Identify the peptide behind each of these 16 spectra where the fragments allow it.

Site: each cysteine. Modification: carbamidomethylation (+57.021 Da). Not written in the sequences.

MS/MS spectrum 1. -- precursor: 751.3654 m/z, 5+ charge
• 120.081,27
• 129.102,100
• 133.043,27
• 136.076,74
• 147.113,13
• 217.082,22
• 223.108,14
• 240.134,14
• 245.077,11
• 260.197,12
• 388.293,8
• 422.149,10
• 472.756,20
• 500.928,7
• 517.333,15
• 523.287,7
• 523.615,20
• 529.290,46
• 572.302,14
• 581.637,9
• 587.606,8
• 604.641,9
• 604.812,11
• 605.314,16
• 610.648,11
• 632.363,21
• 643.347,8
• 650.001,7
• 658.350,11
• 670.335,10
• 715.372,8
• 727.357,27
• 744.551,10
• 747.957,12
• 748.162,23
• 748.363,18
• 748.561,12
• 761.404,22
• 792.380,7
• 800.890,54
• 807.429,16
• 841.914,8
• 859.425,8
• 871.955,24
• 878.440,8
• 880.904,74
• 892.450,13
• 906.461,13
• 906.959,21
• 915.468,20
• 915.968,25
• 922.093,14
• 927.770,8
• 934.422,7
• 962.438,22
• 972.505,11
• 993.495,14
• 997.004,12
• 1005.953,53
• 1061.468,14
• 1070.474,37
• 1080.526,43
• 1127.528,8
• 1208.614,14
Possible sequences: {"DEKQKETIQSKNALESYCFNMKSTMEDEKLK": "secure, 99%"}
Marked peaks:
- 120.08: F immonium
- 129.10: y1-18
- 133.04: C(cam) immonium
- 136.08: Y immonium
- 147.11: y1
- 217.08: a2
- 245.08: b2
- 260.20: y2
- 388.29: y3
- 422.15: internal CFN
- 500.93: b13(3+)
- 517.33: y4
- 581.64: b15(3+)
- 587.61: y14(3+)
- 604.81: y10(2+)
- 605.31: y10(2+) 13C
- 610.65: b16(3+)
- 632.36: y5
- 658.35: b11(2+)
- 670.34: y11(2+)
- 715.37: b12(2+)
- 727.36: y12(2+)
- 747.96: precursor-17(5+)
- 748.16: precursor-17(5+) 13C
- 748.36: precursor-17(5+) 13C2
- 748.56: precursor-17(5+) 13C3
- 761.40: y6
- 792.38: y13-17(2+)
- 800.89: y13(2+)
- 807.43: b14(2+)
- 859.43: b7
- 871.96: b15(2+)
- 880.90: y14(2+)
- 892.45: y7
- 906.46: b16-18(2+)
- 906.96: b16-17(2+)
- 915.47: b16(2+)
- 915.97: b16(2+) 13C
- 927.77: y23(3+)
- 962.44: y15(2+)
- 972.51: b8
- 993.50: y8
- 997.00: b17(2+)
- 1005.95: y16(2+)
- 1061.47: y17-18(2+)
- 1070.47: y17(2+)
- 1080.53: y9
- 1208.61: y10

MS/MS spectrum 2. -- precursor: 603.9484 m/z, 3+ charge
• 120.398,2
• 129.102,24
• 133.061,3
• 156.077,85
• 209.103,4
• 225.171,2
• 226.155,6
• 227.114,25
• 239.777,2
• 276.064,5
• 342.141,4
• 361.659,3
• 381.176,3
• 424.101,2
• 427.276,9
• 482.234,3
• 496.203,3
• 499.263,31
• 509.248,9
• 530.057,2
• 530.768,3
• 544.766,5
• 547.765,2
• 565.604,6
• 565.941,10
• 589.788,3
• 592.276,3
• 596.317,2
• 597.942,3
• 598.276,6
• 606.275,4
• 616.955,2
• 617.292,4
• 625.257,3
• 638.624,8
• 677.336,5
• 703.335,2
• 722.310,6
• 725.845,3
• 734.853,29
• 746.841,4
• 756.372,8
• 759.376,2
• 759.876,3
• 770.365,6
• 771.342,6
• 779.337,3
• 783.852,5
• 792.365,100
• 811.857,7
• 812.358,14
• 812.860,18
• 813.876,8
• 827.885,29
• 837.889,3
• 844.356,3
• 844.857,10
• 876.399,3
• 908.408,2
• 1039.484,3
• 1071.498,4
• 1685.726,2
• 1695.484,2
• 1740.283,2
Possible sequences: {"DCLRASASRAPPADDAH": "secure, 99%"}
Marked peaks:
- 156.08: y1
- 209.10: y2-18
- 227.11: y2
- 276.06: b2
- 342.14: y3
- 361.66: y7(2+)
- 381.18: internal PPAD
- 496.20: internal PPADD
- 509.25: b9(2+)
- 544.77: b10(2+)
- 565.60: y16(3+)
- 565.94: y16(3+) 13C
- 597.94: precursor-18(3+)
- 598.28: precursor-17(3+)
- 625.26: y6
- 677.34: b13(2+)
- 722.31: y7
- 725.85: b14-18(2+)
- 734.85: b14(2+)
- 759.38: y15-17(2+)
- 759.88: y15-17(2+) 13C
- 783.85: b15-17(2+)
- 792.37: b15(2+)
- 827.89: b16(2+)
- 844.36: b8-17
- 1071.50: b10-17

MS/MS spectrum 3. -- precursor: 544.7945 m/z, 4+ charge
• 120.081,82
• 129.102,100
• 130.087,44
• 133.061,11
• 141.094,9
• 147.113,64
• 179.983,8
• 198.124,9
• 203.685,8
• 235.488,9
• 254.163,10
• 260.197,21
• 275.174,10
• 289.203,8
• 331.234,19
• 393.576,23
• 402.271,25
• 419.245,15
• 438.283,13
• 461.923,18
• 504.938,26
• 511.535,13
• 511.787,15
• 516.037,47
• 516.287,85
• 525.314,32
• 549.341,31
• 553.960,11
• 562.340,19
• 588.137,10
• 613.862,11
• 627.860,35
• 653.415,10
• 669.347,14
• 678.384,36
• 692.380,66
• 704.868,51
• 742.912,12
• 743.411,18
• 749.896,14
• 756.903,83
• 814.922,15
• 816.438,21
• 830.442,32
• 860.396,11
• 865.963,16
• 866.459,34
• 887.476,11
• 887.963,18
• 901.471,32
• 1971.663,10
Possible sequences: {"DPRIASKATRAAMEEFAAIK": "probable, 90%"}
Marked peaks:
- 120.08: F immonium
- 129.10: y1-18
- 130.09: y1-17
- 147.11: y1
- 260.20: y2
- 275.17: y5(2+)
- 331.23: y3
- 402.27: y4
- 438.28: internal PRIA
- 516.04: y19(4+)
- 516.29: y19(4+) 13C
- 525.31: internal PRIAS
- 549.34: y5
- 653.42: internal PRIASK
- 669.35: y12(2+)
- 678.38: y6
- 704.87: y13(2+)
- 749.90: b14(2+)

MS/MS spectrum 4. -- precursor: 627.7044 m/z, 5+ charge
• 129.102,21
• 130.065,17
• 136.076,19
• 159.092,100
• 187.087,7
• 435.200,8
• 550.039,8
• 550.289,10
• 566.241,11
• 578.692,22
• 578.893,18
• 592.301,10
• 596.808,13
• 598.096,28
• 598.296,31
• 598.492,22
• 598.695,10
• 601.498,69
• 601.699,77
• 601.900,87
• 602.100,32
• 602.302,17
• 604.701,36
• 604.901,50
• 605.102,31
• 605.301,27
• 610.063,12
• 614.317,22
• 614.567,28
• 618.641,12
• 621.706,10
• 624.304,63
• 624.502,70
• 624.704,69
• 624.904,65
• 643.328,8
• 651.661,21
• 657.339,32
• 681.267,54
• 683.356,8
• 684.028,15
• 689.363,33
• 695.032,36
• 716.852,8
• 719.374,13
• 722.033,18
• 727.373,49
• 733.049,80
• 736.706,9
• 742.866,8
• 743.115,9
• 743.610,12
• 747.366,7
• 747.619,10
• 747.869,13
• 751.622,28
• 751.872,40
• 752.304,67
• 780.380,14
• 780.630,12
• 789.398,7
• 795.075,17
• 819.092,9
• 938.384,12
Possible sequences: {"DRYMDAWNLVSRTYSSRIQRERSNM": "probable, 90%"}
Marked peaks:
- 136.08: Y immonium
- 159.09: W immonium
- 435.20: b3
- 566.24: b4
- 604.70: y24(5+)
- 604.90: y24(5+) 13C
- 605.10: y24(5+) 13C2
- 605.30: y24(5+) 13C3
- 657.34: y16(3+)
- 681.27: b5
- 695.03: y17(3+)
- 733.05: y18(3+)
- 752.30: b6
- 795.08: y19(3+)
- 938.38: b7

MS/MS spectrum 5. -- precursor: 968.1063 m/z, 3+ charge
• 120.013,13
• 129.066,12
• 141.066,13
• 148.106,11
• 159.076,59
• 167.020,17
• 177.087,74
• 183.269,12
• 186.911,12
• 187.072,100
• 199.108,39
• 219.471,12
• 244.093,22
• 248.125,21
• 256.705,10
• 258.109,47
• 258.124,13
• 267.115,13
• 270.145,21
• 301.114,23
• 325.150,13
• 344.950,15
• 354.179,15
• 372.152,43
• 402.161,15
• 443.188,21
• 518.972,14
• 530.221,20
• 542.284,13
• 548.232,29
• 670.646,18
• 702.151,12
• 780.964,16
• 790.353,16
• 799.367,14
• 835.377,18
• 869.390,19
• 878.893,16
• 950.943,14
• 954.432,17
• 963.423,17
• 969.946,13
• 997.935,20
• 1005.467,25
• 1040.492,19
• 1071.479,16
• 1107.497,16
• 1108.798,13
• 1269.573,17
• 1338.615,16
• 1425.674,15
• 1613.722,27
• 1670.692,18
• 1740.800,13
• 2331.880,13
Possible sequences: {"DAAPTPENERSADTASGPSASVTAAGAGDASA": "uncertain, 60%"}
Marked peaks:
- 159.08: a2
- 177.09: y2
- 187.07: b2
- 244.09: internal AGD
- 248.13: y3
- 258.11: b3
- 270.15: internal APT
- 301.11: internal GAGD
- 402.16: y5-18
- 530.22: y7-18
- 548.23: y7
- 954.43: b20-18(2+)
- 963.42: b20(2+)
- 997.94: b21-18(2+)

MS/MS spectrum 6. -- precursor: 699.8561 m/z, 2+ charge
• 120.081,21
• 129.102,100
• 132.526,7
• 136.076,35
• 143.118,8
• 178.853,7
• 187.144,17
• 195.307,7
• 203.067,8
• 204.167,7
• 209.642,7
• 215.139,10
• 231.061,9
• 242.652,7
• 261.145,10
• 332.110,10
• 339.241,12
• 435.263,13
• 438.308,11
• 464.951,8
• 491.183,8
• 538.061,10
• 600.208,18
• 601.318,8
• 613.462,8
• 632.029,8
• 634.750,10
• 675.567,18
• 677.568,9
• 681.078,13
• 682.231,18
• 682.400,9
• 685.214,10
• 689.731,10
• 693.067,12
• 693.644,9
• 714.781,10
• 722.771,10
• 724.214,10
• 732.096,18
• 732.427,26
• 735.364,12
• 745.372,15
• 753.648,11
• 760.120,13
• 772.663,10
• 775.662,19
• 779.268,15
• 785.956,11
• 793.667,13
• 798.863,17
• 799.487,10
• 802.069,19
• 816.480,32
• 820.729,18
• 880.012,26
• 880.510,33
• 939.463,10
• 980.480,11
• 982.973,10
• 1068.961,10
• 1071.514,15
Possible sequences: {"DDTMHPLKVTLE": "probable, 90%"}
Marked peaks:
- 203.07: a2
- 231.06: b2
- 261.15: y2
- 332.11: b3
- 600.21: b5
- 799.49: y7

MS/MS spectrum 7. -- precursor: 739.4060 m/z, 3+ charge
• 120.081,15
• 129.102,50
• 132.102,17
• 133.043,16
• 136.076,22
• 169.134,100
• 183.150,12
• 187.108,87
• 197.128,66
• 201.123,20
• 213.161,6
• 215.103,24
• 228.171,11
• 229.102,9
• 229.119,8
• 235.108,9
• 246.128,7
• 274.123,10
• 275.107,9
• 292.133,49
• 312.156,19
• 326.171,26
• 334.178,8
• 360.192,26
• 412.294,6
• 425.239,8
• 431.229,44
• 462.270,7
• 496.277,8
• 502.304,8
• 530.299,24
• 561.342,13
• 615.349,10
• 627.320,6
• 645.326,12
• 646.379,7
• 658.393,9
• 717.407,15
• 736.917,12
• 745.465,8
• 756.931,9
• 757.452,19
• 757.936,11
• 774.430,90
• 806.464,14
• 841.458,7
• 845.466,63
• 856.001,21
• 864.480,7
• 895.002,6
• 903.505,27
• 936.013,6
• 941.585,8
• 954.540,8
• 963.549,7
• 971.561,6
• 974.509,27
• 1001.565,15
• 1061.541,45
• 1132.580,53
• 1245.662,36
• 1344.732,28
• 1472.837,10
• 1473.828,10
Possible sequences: {"DVPVYAVKVLASEAGARVVCL": "secure, 99%"}
Marked peaks:
- 132.10: y1
- 133.04: C(cam) immonium
- 136.08: Y immonium
- 169.13: internal VP-28
- 187.11: a2
- 197.13: internal VP
- 213.16: internal VL
- 215.10: b2
- 228.17: internal VK
- 235.11: internal YA
- 274.12: y2-18
- 292.13: y2
- 312.16: b3
- 334.18: internal VYA
- 360.19: internal PVY
- 412.29: internal KVLA
- 431.23: internal PVYA
- 462.27: internal YAVK
- 530.30: internal PVYAV
- 627.32: b6-18
- 645.33: b6
- 658.39: internal PVYAVK
- 717.41: y6
- 736.92: y14(2+)
- 774.43: y7
- 845.47: y8
- 903.51: y17(2+)
- 971.56: b9
- 974.51: y9
- 1001.57: y19(2+)
- 1061.54: y10
- 1132.58: y11
- 1245.66: y12
- 1344.73: y13
- 1472.84: y14
- 1473.83: y14 13C

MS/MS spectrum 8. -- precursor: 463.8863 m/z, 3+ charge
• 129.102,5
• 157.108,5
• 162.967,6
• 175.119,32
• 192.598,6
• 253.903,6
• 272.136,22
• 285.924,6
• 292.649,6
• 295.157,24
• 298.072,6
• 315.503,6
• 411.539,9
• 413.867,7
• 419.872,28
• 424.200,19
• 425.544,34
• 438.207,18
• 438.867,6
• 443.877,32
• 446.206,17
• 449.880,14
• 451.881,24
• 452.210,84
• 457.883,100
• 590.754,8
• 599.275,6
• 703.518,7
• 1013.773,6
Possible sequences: {"DRRDEEERER": "probable, 90%"}
Marked peaks:
- 157.11: y1-18
- 175.12: y1
- 272.14: b2
- 295.16: y4(2+)
- 424.20: y6(2+)
- 425.54: y9(3+)
- 457.88: precursor-18(3+)
- 599.28: b9-18(2+)

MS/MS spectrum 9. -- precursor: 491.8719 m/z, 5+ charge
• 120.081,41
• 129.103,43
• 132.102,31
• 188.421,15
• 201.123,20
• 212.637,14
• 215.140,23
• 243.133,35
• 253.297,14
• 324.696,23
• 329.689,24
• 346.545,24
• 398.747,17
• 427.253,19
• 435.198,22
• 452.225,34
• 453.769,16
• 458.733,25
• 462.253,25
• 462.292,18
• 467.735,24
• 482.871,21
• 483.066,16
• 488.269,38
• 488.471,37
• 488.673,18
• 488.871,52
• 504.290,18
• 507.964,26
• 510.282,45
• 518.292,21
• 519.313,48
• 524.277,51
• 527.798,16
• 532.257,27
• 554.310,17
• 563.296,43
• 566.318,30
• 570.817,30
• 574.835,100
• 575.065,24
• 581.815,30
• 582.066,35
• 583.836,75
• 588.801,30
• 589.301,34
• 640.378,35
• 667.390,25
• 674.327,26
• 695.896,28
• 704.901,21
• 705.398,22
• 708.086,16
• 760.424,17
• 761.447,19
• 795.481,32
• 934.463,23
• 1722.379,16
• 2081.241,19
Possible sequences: {"DRYKLEELEIENKKLREHL": "secure, 99%"}
Marked peaks:
- 132.10: y1
- 215.14: internal LE-28
- 243.13: internal LE
- 329.69: b5-18(2+)
- 346.55: y8(3+)
- 427.25: y10(3+)
- 435.20: b3
- 458.73: b7-18(2+)
- 462.29: y7(2+)
- 467.74: b7(2+)
- 488.27: precursor-18(5+)
- 488.47: precursor-17(5+)
- 488.67: precursor-17(5+) 13C
- 507.96: y12(3+)
- 519.31: y8(2+)
- 524.28: b8(2+)
- 554.31: y4
- 563.30: b4
- 574.84: y9-18(2+)
- 583.84: y9(2+)
- 588.80: b9(2+)
- 589.30: b9(2+) 13C
- 640.38: y10(2+)
- 667.39: y5
- 695.90: y11-18(2+)
- 704.90: y11(2+)
- 705.40: y11(2+) 13C
- 761.45: y12(2+)
- 795.48: y6
- 934.46: b7

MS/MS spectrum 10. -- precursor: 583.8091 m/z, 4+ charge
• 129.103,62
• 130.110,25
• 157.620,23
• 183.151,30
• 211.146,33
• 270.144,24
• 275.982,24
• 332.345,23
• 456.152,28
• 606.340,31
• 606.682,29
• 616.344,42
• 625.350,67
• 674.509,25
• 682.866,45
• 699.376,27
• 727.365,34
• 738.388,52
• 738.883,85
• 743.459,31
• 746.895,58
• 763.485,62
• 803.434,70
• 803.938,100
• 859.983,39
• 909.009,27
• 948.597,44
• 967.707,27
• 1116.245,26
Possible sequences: {"DSLNSPLIQDEGDGKSLKLRF": "probable, 90%"}
Marked peaks:
- 183.15: internal PL-28
- 211.15: internal PL
- 616.34: y11-18(2+)
- 625.35: y11(2+)
- 682.87: y12(2+)
- 727.37: b7
- 738.39: y13-17(2+)
- 746.90: y13(2+)
- 763.49: y6
- 803.43: y14(2+)
- 803.94: y14(2+) 13C
- 859.98: y15(2+)
- 948.60: y8

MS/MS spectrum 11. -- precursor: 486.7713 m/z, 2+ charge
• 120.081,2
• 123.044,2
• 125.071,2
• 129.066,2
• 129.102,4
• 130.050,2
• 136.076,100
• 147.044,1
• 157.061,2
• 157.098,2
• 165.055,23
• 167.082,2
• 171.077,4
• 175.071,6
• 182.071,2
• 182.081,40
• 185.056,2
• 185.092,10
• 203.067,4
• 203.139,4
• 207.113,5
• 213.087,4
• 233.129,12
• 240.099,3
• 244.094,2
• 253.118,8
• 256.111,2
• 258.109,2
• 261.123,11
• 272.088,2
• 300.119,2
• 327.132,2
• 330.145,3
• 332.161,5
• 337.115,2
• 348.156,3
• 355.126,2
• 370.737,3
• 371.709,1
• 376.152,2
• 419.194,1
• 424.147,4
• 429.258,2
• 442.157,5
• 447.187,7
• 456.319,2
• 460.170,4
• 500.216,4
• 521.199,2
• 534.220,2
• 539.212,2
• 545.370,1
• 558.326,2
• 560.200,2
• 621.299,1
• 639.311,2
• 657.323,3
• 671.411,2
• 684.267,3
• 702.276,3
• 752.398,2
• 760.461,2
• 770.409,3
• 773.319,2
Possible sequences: {"DPSQKTLLA": "probable, 90%"}
Marked peaks:
- 185.09: a2
- 203.14: y2
- 213.09: b2
- 300.12: b3
- 429.26: y8(2+)
- 545.37: y5
- 639.31: b6-18
- 657.32: b6
- 752.40: b7-18
- 760.46: y7
- 770.41: b7

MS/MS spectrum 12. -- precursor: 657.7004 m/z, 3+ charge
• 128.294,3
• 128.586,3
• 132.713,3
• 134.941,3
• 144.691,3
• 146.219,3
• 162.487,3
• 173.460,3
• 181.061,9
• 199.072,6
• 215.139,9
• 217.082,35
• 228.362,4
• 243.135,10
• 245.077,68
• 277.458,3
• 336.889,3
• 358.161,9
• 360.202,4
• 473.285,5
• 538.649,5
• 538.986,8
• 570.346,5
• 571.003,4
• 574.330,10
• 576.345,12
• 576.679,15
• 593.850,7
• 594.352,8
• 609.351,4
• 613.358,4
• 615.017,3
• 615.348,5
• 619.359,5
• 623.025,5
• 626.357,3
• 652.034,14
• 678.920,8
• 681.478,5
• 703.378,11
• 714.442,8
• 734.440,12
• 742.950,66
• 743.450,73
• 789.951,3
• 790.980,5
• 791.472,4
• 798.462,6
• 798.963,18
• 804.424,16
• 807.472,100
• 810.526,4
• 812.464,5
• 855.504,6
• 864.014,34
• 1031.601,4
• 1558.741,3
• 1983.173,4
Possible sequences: {"DEIEGLKRLLTETLGRQ": "secure, 99%"}
Marked peaks:
- 215.14: internal LT
- 217.08: a2
- 243.14: internal EI
- 245.08: b2
- 358.16: b3
- 360.20: y3
- 473.29: y4
- 538.65: y14(3+)
- 538.99: y14(3+) 13C
- 574.33: y5
- 576.35: y15(3+)
- 576.68: y15(3+) 13C
- 593.85: y10(2+)
- 594.35: y10(2+) 13C
- 619.36: y16(3+)
- 626.36: b11-17(2+)
- 652.03: precursor-17(3+)
- 703.38: y6
- 714.44: y12(2+)
- 734.44: y13-17(2+)
- 742.95: y13(2+)
- 743.45: y13(2+) 13C
- 798.46: y14-18(2+)
- 798.96: y14-17(2+)
- 804.42: y7
- 807.47: y14(2+)
- 855.50: y15-17(2+)
- 864.01: y15(2+)

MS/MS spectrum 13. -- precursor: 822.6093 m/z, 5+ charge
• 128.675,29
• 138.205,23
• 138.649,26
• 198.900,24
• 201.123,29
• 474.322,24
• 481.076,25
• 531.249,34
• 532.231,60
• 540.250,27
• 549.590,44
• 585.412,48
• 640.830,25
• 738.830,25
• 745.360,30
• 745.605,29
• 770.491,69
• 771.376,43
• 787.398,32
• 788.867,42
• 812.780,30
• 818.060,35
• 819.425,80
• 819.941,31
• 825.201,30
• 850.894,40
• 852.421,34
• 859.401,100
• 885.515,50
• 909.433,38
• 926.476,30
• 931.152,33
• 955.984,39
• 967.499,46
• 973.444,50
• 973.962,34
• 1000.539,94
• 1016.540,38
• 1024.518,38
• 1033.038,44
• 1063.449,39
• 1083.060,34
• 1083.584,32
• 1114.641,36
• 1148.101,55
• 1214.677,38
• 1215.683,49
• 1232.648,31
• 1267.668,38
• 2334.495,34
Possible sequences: {"DQHTNSDHKPTNTVAAVEVENNKHVETLDDGQLRALL": "probable, 90%"}
Marked peaks:
- 532.23: b9(2+)
- 549.59: b15(3+)
- 585.41: y5
- 738.83: b13(2+)
- 770.49: y7
- 850.89: b16-17(2+)
- 859.40: b16(2+)
- 885.52: y8
- 973.44: b18(2+)
- 1000.54: y9
- 1024.52: y18-17(2+)
- 1033.04: y18(2+)
- 1063.45: b9
- 1214.68: y11
- 1215.68: y11 13C
- 1267.67: y23(2+)

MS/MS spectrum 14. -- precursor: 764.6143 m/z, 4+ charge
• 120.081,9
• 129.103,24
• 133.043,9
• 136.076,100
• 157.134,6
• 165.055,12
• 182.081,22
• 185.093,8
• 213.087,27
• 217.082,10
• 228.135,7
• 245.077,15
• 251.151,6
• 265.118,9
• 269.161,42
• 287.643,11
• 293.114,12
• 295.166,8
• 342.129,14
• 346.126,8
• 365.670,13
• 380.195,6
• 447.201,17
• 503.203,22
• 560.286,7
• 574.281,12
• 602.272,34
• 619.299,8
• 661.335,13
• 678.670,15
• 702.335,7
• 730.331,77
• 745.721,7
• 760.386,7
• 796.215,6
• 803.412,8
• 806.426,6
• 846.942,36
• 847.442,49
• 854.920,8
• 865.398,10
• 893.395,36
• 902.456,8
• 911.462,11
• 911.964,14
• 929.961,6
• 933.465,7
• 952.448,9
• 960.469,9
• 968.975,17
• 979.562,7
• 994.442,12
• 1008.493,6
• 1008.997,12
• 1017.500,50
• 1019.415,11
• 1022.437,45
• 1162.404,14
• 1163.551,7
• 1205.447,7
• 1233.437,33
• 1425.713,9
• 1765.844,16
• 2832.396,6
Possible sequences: {"DRACVQYEPDEPSYQRVTSITYQHL": "probable, 90%"}
Marked peaks:
- 133.04: C(cam) immonium
- 136.08: Y immonium
- 185.09: internal PS
- 213.09: internal PD
- 217.08: internal DE-28
- 228.14: internal VQ
- 245.08: internal DE
- 251.15: y2-18
- 265.12: internal TY
- 269.16: y2
- 293.11: internal YE
- 342.13: internal EPD
- 365.67: b6(2+)
- 380.20: y3-17
- 447.20: b7(2+)
- 503.20: b4
- 560.29: y4
- 574.28: a5
- 602.27: b5
- 661.34: y5
- 678.67: y17(3+)
- 702.34: a6
- 730.33: b6
- 846.94: y14(2+)
- 847.44: y14(2+) 13C
- 865.40: a7
- 893.40: b7
- 902.46: y15-18(2+)
- 911.46: y15(2+)
- 911.96: y15(2+) 13C
- 960.47: y16-17(2+)
- 968.98: y16(2+)
- 994.44: a8
- 1008.49: y17-18(2+)
- 1009.00: y17-17(2+)
- 1017.50: y17(2+)
- 1022.44: b8
- 1163.55: y19(2+)

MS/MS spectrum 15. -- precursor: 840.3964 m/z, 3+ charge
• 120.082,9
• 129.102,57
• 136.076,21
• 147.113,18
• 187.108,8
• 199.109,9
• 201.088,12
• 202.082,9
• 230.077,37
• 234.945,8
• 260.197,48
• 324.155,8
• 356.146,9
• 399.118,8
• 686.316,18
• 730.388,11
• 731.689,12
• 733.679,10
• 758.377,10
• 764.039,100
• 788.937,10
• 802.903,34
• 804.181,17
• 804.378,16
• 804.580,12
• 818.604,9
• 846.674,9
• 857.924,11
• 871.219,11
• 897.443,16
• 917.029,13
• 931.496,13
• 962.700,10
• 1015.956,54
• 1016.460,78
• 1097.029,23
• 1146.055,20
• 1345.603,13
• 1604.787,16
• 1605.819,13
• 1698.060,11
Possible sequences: {"DNPPESFQPEEEGGVAARYADLK": "uncertain, 60%"}
Marked peaks:
- 120.08: F immonium
- 129.10: y1-18
- 136.08: Y immonium
- 147.11: y1
- 202.08: a2
- 230.08: b2
- 260.20: y2
- 324.16: internal PPE
- 356.15: internal PEE
- 686.32: internal PPESFQ
- 731.69: y20(3+)
- 764.04: y21(3+)
- 802.90: y15(2+)
- 857.92: y16-18(2+)
- 1097.03: y20(2+)
- 1604.79: y15

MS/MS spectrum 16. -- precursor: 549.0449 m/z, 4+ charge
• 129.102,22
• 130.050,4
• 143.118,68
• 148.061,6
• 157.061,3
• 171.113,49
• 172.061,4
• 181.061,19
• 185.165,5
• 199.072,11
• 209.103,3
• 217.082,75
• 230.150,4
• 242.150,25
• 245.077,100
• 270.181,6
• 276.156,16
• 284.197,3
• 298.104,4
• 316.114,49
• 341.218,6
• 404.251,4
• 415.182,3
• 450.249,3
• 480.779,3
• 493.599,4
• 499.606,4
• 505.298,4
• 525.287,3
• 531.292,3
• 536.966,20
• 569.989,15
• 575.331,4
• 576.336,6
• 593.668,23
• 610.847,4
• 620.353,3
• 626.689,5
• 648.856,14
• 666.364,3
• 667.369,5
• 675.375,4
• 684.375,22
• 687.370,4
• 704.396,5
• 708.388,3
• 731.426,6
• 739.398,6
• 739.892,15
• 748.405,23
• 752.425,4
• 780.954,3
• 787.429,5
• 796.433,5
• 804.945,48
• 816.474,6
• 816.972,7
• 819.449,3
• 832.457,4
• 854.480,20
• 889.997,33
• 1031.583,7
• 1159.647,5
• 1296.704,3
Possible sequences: {"DEAVAVLQAHQAKQQATKKE": "secure, 99%"}
Marked peaks:
- 130.05: y1-18
- 143.12: internal AV-28
- 148.06: y1
- 171.11: internal AV
- 209.10: internal AH
- 217.08: a2
- 230.15: internal TK
- 242.15: internal LQ
- 245.08: b2
- 270.18: internal VAV
- 276.16: y2
- 284.20: internal AVL
- 298.10: b3-18
- 316.11: b3
- 341.22: internal VLQ
- 404.25: y3
- 415.18: b4
- 450.25: internal LQAH
- 480.78: y8(2+)
- 505.30: y4
- 536.97: y14(3+)
- 569.99: y15(3+)
- 576.34: y5
- 593.67: y16(3+)
- 626.69: y17(3+)
- 648.86: y11(2+)
- 675.38: y12-18(2+)
- 684.38: y12(2+)
- 687.37: y6-17
- 704.40: y6
- 739.40: y13-18(2+)
- 739.89: y13-17(2+)
- 748.41: y13(2+)
- 796.43: y14-17(2+)
- 804.95: y14(2+)
- 832.46: y7
- 854.48: y15(2+)
- 890.00: y16(2+)
- 1031.58: y9
- 1159.65: y10
- 1296.70: y11

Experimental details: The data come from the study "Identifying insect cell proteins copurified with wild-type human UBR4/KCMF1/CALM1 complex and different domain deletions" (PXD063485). The sample originates from Trichoplusia ni. Experimental condition: strain: High Five cells; material: purified recombinant human UBR4/KCMF1/CALM1 complex with copurified insect proteins; extract: HisTrap affinity and size-exclusion purification. For digestion, Asp-N was used. Spectra from Orbitrap Exploris 480, fragmentation method HCD.